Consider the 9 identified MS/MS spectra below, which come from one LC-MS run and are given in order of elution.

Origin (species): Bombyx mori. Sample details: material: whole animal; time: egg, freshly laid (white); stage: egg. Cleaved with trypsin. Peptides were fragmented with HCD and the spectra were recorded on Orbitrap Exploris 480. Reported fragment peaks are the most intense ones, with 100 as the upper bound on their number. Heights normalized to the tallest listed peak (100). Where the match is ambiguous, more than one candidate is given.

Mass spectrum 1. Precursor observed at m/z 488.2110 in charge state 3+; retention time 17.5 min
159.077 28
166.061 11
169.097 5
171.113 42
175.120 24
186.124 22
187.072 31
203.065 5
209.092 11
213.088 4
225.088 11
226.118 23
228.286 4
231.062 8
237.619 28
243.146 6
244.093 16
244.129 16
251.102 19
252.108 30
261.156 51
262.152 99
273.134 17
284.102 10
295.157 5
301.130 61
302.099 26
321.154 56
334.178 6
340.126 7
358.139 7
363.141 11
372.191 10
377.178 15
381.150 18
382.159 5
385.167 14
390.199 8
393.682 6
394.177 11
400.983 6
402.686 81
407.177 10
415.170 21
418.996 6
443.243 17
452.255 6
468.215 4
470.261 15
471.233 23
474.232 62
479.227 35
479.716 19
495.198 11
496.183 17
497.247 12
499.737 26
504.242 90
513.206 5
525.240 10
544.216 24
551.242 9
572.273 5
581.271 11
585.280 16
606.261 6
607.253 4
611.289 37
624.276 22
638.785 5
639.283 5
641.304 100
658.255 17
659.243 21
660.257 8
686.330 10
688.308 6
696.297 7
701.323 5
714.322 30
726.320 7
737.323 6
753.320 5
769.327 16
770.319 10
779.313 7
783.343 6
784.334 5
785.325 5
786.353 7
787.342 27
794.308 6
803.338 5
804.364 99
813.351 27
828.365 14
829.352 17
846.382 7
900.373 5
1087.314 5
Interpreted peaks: [(175.120, "y1 +R"), (262.152, "y2 +S"), (377.178, "y3 +D"), (474.232, "y4 +P"), (237.619, "y4^2"), (611.289, "y5 +H"), (726.320, "y6 +D"), (813.351, "y7 +S"), (407.177, "y7^2"), (471.233, "y8^2 +K"), (499.737, "y9^2 +G"), (581.271, "y10^2 +Y"), (638.785, "y11^2 +D"), (696.297, "y12^2 +D"), (187.072, "b2 +AD"), (302.099, "b3 +D"), (737.323, "b7"), (495.198, "b9^2 +DH"), (572.273, "y10-H2O^2"), (159.077, "a2"), (340.126, "SDH internal"), (639.283, "y11^2 isotope")]
Leading candidate: ADDYGKSDHPDSR
Match confidence: firm, 99%
Probable co-eluting peptide: GIYHNENK, charge 2, m/z 487.74; its peaks: b2 171.113, y2 261.156, b3 334.178, y3 390.199, y4 504.242, b5 585.280, y5 641.304, b6 714.322, y6 804.364, b7 828.365

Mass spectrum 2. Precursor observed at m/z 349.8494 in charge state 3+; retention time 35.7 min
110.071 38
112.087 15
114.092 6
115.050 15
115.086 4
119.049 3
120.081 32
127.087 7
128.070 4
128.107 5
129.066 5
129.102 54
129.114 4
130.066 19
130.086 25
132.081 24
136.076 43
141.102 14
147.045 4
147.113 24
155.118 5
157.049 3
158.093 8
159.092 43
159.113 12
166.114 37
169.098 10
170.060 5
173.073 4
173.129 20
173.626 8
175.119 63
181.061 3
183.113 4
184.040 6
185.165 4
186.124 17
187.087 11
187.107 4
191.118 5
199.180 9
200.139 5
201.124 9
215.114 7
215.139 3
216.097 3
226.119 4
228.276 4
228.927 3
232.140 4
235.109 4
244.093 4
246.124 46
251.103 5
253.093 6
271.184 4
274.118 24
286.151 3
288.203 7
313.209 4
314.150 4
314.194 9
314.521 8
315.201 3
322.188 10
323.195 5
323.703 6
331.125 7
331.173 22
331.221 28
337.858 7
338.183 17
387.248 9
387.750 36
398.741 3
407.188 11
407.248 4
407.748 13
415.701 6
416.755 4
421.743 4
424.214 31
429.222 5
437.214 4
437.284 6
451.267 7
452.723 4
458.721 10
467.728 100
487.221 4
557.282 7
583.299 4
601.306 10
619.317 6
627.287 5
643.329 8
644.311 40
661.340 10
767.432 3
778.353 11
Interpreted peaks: [(175.119, "y1 +R"), (331.221, "y2 +R"), (166.114, "y2^2"), (661.340, "y5 +SQD"), (331.173, "y5^2"), (424.214, "y6^2 +W"), (467.728, "y7^2 +S"), (201.124, "b2 +IS"), (437.214, "b7^2"), (158.093, "y1-NH3"), (313.209, "y2-H2O"), (314.194, "y2-NH3"), (429.222, "y3-NH3"), (215.114, "y3-NH3^2"), (557.282, "y4-NH3"), (643.329, "y5-H2O"), (644.311, "y5-NH3"), (415.701, "y6-NH3^2"), (458.721, "y7-H2O^2"), (183.113, "b2-H2O"), (173.129, "a2"), (331.125, "SQD internal"), (112.087, "Imm-R-NH3"), (129.114, "Imm-R"), (159.092, "Imm-W")]
Leading candidate: ISWSQDRR
Match confidence: good, 95%

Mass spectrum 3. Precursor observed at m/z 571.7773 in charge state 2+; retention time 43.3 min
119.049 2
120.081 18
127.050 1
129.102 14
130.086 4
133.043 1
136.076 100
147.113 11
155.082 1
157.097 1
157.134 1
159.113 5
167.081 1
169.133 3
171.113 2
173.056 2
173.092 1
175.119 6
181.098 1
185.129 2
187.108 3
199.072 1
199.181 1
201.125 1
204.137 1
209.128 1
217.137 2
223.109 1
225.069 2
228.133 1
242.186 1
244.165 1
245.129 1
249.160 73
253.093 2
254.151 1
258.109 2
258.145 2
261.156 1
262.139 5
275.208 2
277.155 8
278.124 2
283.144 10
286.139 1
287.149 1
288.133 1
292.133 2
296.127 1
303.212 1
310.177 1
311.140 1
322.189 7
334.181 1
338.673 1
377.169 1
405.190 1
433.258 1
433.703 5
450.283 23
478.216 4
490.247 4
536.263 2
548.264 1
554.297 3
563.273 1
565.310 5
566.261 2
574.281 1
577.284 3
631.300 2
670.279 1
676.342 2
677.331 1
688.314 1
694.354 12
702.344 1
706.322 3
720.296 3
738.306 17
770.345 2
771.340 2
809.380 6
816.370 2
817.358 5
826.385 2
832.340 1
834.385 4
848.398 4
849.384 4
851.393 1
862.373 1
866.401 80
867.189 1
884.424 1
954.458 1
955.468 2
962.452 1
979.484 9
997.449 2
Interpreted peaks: [(147.113, "y1 +K"), (303.212, "y2 +R"), (450.283, "y3 +F"), (565.310, "y4 +D"), (694.354, "y5 +E"), (809.380, "y6 +D"), (405.190, "y6^2"), (866.401, "y7 +G"), (433.703, "y7^2"), (979.484, "y8 +I"), (490.247, "y8^2"), (277.155, "b2 +YI"), (129.102, "y1-H2O"), (130.086, "y1-NH3"), (433.258, "y3-NH3"), (676.342, "y5-H2O"), (677.331, "y5-NH3"), (338.673, "y5-H2O^2"), (848.398, "y7-H2O"), (962.452, "y8-NH3"), (249.160, "a2"), (171.113, "IG internal"), (173.056, "GD internal"), (286.139, "IGD internal"), (120.081, "Imm-F"), (136.076, "Imm-Y")]
Leading candidate: YIGDEDFRK
Match confidence: firm, 99%
Source protein: Aminopeptidase (101743240, I3VR81)
Location: 485-493
Probable co-eluting peptide: FYQEVTDDK, charge 2, m/z 572.76; its peaks: y2 262.139, b2 311.140, y3 377.169, y4 478.216, y5 577.284, y6 706.322, y7 834.385, y8 997.449

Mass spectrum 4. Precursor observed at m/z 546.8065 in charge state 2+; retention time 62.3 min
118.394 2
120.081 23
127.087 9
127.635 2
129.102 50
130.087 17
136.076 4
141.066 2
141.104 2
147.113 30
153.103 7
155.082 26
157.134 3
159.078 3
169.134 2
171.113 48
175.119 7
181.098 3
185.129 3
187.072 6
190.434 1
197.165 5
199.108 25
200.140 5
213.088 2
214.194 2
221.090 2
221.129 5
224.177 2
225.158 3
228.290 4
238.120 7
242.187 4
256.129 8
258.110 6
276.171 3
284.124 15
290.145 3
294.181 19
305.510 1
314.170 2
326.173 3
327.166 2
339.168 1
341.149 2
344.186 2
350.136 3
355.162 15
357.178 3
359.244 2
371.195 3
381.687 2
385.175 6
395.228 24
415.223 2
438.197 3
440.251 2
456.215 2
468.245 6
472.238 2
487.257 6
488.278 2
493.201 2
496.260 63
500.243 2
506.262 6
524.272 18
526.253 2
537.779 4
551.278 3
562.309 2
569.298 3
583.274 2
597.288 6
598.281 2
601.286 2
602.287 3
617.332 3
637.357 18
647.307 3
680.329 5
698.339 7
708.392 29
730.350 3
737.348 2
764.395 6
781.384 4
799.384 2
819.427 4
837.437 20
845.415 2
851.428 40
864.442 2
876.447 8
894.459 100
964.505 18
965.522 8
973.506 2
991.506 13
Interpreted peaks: [(175.119, "y1 +R"), (359.244, "y3 +IA"), (488.278, "y4 +E"), (617.332, "y5 +E"), (764.395, "y6 +F"), (851.428, "y7 +S"), (964.505, "y8 +L"), (242.187, "b2 +KL"), (224.177, "b2-H2O"), (225.158, "b2-NH3"), (415.223, "b7-H2O^2"), (214.194, "a2"), (120.081, "Imm-F")]
Leading candidate: KLSFEEIAR
Match confidence: good, 90%
Source protein: 26S proteasome non-ATPase regulatory subunit 13 (693113, Q2F5J1)
Location: 298-306
Probable co-eluting peptide: TPGEALETFK, charge 2, m/z 546.78; its peaks: y1 147.113, b2 199.108, b3 256.129, y2 294.181, b4 385.175, y3 395.228, y4 524.272, b6 569.298, y5 637.357, b7 698.339, y6 708.392, b8 799.384, y7 837.437, y8 894.459, y9 991.506

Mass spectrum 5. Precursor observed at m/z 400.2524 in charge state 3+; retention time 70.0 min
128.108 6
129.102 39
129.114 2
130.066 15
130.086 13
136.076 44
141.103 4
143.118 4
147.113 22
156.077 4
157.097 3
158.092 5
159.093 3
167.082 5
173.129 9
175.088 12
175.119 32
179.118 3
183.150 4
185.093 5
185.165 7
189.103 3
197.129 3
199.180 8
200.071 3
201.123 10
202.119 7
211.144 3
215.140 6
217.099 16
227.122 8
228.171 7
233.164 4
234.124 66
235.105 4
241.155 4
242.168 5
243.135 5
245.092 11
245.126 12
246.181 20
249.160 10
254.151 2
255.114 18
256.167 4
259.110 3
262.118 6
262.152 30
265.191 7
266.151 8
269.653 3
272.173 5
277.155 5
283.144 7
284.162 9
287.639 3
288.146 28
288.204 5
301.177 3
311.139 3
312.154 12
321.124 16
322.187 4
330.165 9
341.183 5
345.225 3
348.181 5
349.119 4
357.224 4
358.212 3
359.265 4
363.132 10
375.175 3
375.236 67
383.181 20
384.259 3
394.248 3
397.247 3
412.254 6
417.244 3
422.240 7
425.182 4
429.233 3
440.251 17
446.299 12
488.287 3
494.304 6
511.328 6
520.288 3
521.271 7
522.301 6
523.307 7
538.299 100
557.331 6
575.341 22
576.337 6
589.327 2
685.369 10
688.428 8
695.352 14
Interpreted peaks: [(147.113, "y1 +K"), (246.181, "y2 +V"), (359.265, "y3 +I"), (446.299, "y4 +S"), (575.341, "y5 +E"), (688.428, "y6 +I"), (394.248, "y7^2 +V"), (228.171, "b2 +VK"), (412.254, "b4 +PS"), (511.328, "b5 +V"), (256.167, "b5^2"), (129.102, "y1-H2O"), (130.086, "y1-NH3"), (215.140, "y4-NH3^2"), (557.331, "y5-H2O"), (211.144, "b2-NH3"), (494.304, "b5-NH3"), (384.259, "a4")]
Leading candidate: VKPSVIESIVK
Match confidence: good, 90%
Source protein: Glucose-methanol-choline oxidoreductase N-terminal domain-containing protein (A0A8R2R6N7)
Location: 434-444

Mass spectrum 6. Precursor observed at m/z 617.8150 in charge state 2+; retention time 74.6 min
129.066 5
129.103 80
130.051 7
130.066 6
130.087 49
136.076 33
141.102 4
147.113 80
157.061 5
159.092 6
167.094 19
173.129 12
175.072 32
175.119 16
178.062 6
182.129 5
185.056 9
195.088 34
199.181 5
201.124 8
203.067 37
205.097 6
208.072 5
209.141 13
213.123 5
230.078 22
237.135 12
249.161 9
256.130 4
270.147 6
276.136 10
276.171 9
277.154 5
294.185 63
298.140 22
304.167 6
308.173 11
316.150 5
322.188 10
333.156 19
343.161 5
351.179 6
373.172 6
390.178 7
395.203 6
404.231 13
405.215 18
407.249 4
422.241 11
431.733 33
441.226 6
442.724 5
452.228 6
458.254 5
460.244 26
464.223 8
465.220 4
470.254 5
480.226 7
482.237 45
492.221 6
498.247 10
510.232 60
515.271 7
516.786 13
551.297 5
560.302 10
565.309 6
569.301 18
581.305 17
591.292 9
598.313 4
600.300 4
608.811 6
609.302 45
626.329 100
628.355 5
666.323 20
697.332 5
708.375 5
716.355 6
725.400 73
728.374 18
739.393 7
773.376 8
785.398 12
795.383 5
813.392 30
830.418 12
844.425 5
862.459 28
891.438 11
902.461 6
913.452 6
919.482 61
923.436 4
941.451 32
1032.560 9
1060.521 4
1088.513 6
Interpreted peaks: [(147.113, "y1 +K"), (294.185, "y2 +F"), (422.241, "y3 +Q"), (626.329, "y5 +GF"), (725.400, "y6 +V"), (862.459, "y7 +H"), (431.733, "y7^2"), (919.482, "y8 +G"), (460.244, "y8^2"), (1032.560, "y9 +L"), (516.786, "y9^2"), (560.302, "y10^2 +S"), (203.067, "b2 +DS"), (316.150, "b3 +L"), (373.172, "b4 +G"), (510.232, "b5 +H"), (609.302, "b6 +V"), (666.323, "b7 +G"), (813.392, "b8 +F"), (941.451, "b9 +Q"), (1088.513, "b10 +F"), (129.103, "y1-H2O"), (130.087, "y1-NH3"), (276.171, "y2-H2O"), (277.154, "y2-NH3"), (404.231, "y3-H2O"), (405.215, "y3-NH3"), (708.375, "y6-NH3"), (902.461, "y8-NH3"), (551.297, "y10-H2O^2"), (185.056, "b2-H2O"), (298.140, "b3-H2O"), (492.221, "b5-H2O"), (591.292, "b6-H2O"), (795.383, "b8-H2O"), (923.436, "b9-H2O"), (175.072, "a2"), (482.237, "a5"), (581.305, "a6"), (785.398, "a8"), (913.452, "a9"), (1060.521, "a10"), (608.811, "prec-H2O^2"), (167.094, "GH-CO internal"), (173.129, "SL-CO internal"), (195.088, "GH internal"), (201.124, "SL internal"), (205.097, "GF internal"), (209.141, "HV-CO internal"), (237.135, "HV internal"), (276.136, "FQ internal"), (304.167, "VGF internal"), (308.173, "LGH internal"), (333.156, "GFQ internal"), (351.179, "GHVG internal"), (395.203, "SLGH internal"), (441.226, "HVGF internal"), (480.226, "GFQF internal")]
Leading candidate: DSLGHVGFQFK
Match confidence: firm, 99%
Source protein: Syndecan binding protein (732879, Q1HQB3)
Location: 194-204

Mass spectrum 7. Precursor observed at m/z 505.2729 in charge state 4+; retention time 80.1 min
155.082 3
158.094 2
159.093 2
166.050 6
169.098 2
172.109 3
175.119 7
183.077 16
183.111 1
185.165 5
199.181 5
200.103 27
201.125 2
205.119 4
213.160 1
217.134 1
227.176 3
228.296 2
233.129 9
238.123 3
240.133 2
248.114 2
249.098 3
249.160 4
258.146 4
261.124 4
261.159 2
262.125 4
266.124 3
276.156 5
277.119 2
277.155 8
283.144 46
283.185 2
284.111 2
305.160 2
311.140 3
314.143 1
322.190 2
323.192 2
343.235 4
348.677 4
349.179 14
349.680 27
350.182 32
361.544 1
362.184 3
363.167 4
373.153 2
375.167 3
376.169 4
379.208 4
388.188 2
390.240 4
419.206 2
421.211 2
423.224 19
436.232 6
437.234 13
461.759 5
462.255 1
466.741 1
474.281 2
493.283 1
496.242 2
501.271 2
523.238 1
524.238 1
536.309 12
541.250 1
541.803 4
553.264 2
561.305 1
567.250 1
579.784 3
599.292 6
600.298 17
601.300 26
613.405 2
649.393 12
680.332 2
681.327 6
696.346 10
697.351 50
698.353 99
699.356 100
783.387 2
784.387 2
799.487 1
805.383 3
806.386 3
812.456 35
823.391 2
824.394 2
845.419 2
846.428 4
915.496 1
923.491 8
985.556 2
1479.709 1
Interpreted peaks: [(343.235, "y3 +PVK"), (613.405, "y6 +AAK"), (799.487, "y7 +W"), (985.556, "y9 +AD"), (493.283, "y9^2"), (541.803, "y10^2 +P"), (361.544, "y10^3"), (266.124, "b2 +QH"), (379.208, "b3 +L"), (823.391, "b7"), (248.114, "b2-H2O"), (249.098, "b2-NH3"), (362.184, "b3-NH3"), (474.281, "b4-H2O"), (561.305, "b5-H2O"), (805.383, "b7-H2O"), (601.300, "b11-H2O^2"), (159.093, "Imm-W")]
Leading candidate: QHLLSEDLPADWAAKPVK
Match confidence: good, 90%
Source protein: Protein disulfide-isomerase (PDI, Q9GPH2)
Location: 351-368

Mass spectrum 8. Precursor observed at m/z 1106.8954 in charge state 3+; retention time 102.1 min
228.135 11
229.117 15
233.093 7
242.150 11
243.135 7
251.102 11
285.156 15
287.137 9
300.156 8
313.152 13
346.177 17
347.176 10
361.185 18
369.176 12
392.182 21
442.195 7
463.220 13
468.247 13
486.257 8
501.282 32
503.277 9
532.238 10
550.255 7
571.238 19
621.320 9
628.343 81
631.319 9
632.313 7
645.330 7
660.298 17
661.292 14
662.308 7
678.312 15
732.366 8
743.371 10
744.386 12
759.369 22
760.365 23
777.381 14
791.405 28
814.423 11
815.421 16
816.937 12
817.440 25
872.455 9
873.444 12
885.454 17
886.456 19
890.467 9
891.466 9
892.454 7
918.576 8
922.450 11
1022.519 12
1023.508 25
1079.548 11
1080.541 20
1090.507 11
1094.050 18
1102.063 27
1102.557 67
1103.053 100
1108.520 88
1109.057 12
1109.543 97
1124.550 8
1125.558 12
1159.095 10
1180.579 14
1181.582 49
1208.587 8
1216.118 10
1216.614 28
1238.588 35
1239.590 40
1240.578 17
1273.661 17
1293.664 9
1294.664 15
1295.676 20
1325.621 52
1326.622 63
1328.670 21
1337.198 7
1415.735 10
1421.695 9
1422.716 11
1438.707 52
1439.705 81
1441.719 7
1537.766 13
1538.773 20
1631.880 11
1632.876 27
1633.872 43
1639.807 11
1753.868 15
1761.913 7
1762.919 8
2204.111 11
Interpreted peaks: [(501.282, "y4"), (743.371, "y6 +NQ"), (814.423, "y7 +A"), (885.454, "y8 +A"), (1022.519, "y9 +H"), (1079.548, "y10 +G"), (1180.579, "y11 +T"), (1293.664, "y12 +I"), (1631.880, "y15 +PLQ"), (251.102, "b2 +YS"), (550.255, "b5 +LEG"), (777.381, "b7 +VQ"), (890.467, "b8 +I"), (1328.670, "b12"), (233.093, "b2-H2O"), (346.177, "b3-H2O"), (532.238, "b5-H2O"), (631.319, "b6-H2O"), (759.369, "b7-H2O"), (760.365, "b7-NH3"), (872.455, "b8-H2O"), (873.444, "b8-NH3"), (1208.587, "b22-H2O^2"), (891.466, "b8 isotope")]
Leading candidate: YSLEGVQINLPNTEEPLQITGHAANQPQTR
Match confidence: good, 85%
Alternatives: something else - speculative, 15%

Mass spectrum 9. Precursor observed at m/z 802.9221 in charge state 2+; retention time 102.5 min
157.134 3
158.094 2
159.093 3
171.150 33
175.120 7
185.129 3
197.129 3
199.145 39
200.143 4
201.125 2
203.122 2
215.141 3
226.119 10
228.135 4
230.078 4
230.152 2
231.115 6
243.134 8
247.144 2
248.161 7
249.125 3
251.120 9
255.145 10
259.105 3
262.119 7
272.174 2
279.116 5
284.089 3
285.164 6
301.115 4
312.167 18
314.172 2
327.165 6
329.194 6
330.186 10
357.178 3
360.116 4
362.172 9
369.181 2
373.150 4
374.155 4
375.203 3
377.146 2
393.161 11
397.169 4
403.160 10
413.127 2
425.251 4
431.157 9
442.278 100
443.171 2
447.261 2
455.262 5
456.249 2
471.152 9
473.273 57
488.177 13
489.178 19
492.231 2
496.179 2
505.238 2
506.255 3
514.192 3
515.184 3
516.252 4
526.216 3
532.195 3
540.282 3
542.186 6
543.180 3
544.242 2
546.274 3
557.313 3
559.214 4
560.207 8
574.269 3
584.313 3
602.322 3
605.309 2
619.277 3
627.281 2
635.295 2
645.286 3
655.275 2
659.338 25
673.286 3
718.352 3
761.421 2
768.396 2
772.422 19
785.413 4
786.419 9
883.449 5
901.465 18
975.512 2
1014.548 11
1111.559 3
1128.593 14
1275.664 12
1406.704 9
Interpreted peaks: [(248.161, "y2 +TK"), (473.273, "y4 +PQ"), (602.322, "y5 +E"), (659.338, "y6 +G"), (772.422, "y7 +I"), (901.465, "y8 +E"), (1014.548, "y9 +L"), (1128.593, "y10 +N"), (1275.664, "y11 +F"), (1406.704, "y12 +M"), (199.145, "b2 +VV"), (330.186, "b3 +M"), (230.152, "y2-H2O"), (455.262, "y4-H2O"), (456.249, "y4-NH3"), (883.449, "y8-H2O"), (1111.559, "y10-NH3"), (574.269, "b5-NH3"), (171.150, "a2"), (327.165, "PQT internal"), (357.178, "NLE internal"), (375.203, "FNL internal"), (393.161, "MFN internal"), (492.231, "VMFN internal")]
Leading candidate: VVMFNLEIGEPQTK
Match confidence: firm, 99%
Source protein: GOLD domain-containing protein (101737070, A0A8R1WLI1)
Location: 108-121